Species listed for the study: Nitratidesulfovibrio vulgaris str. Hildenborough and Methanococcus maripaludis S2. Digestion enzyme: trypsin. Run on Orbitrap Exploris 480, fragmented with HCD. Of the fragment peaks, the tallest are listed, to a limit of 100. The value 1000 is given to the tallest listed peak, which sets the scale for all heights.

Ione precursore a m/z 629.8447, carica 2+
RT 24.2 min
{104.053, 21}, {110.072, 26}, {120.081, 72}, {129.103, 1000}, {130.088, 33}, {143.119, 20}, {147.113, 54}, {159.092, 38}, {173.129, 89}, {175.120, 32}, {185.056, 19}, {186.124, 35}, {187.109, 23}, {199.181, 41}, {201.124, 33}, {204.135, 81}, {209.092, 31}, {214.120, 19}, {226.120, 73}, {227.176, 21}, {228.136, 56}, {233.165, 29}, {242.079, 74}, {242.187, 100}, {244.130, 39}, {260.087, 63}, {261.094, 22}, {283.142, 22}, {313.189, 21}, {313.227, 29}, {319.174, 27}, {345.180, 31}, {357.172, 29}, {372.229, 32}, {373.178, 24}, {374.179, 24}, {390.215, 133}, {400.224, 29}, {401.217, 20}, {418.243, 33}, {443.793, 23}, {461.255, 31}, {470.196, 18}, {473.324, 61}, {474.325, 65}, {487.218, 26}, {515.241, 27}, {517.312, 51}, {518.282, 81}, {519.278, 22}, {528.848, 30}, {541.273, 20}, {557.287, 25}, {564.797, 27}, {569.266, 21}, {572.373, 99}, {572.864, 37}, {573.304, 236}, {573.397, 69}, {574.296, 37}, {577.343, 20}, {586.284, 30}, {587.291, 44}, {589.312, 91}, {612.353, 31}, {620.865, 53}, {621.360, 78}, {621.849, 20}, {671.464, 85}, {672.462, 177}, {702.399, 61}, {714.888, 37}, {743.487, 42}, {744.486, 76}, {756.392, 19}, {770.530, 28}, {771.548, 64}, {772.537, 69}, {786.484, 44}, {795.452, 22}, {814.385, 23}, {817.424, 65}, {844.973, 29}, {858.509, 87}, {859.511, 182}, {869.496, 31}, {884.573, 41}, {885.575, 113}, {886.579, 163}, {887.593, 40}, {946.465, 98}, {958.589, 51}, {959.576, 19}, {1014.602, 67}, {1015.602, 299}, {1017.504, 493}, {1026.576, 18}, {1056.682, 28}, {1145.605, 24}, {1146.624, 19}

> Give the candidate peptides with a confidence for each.
IKAEDIAGAWGK
Probability correct: 99%

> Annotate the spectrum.
129.10 (y1-H2O); 130.09 (y1-NH3); 147.11 (y1); 159.09 (imm(W)); 186.12 (y2-H2O); 187.11 (y2-NH3); 204.14 (y2); 242.19 (b2); 313.19 (internal-IAGA); 313.23 (b3); 390.22 (y3); 461.26 (y4); 519.28 (b10-H2O^2); 573.30 (y11^2); 589.31 (y6); 702.40 (y7); 817.42 (y8); 946.47 (y9); 1017.50 (y10); 1145.61 (y11)
Likely co-fragmented peptide: DKGVDLIVVGSR, charge 2, m/z 629.37; its peaks: 175.12 (y1); 244.13 (b2); 319.17 (y3); 400.22 (b4); 418.24 (y4); 517.31 (y5); 858.51 (y8); 1014.60 (y10)